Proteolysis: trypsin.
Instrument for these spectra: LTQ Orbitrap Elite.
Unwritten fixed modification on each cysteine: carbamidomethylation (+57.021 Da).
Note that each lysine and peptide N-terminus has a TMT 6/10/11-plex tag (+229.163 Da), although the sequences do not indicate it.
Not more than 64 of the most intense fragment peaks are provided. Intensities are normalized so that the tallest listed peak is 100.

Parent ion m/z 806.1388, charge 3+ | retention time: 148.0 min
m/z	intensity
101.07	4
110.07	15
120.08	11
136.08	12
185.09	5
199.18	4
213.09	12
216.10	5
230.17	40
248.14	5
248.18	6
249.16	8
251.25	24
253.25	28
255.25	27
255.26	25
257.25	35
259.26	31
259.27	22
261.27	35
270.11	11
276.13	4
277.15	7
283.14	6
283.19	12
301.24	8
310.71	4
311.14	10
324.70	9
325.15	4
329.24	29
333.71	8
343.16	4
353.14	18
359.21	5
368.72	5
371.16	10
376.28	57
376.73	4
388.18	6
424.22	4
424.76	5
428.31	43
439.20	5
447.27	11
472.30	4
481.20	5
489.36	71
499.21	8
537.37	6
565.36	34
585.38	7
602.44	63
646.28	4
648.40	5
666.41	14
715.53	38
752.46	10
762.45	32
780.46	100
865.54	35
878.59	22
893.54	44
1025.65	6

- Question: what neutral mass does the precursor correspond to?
  Take the m/z, subtract 1.00728, multiply what remains by 3, and you get 2415.395 Da.

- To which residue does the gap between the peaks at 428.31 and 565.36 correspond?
  The gap amounts to 137.05; the matching residue is histidine (H) at residue mass 137.06.

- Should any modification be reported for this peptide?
  No, none.

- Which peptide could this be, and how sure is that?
  VVHTNIPDGTQFYIIIK (prob. 99%)

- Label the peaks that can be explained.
  780.46 b5, 489.36 y2, 602.44 y3, 376.28 y1, 893.54 b6, 428.31 b2, 230.17 tag ion, 715.53 y4, 865.54 a6, 565.36 b3, 329.24 b1, 878.59 y5, 110.07 imm. H, 666.41 b4, 136.08 imm. Y, 213.09 int(PD), 283.19 b3^2+, 270.11 int(PDG), 447.27 b6^2+, 120.08 imm. F, 311.14 int(FY), 752.46 a5, 371.16 int(PDGT), 324.70 b4-H2O^2+, 249.16 int(YI-CO), 333.71 b4^2+, 301.24 a1, 499.21 int(PDGTQ), 277.15 int(YI), 537.37 a3, 1025.65 y6, 283.14 int(FY-CO), 439.20 int(QFY), 216.10 int(TN), 185.09 int(PD-CO), 248.14 int(QF-CO), 648.40 b4-H2O, 276.13 int(QF), 101.07 imm. Q, 646.28 int(PDGTQF), 424.22 int(FYI)

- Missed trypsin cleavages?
  There are none.

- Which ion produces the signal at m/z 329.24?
  The peak at m/z 329.24 belongs to b1, i.e. the first residue (V), charge 1+.

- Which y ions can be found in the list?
  y1, y2, y3, y4, y5 and y6.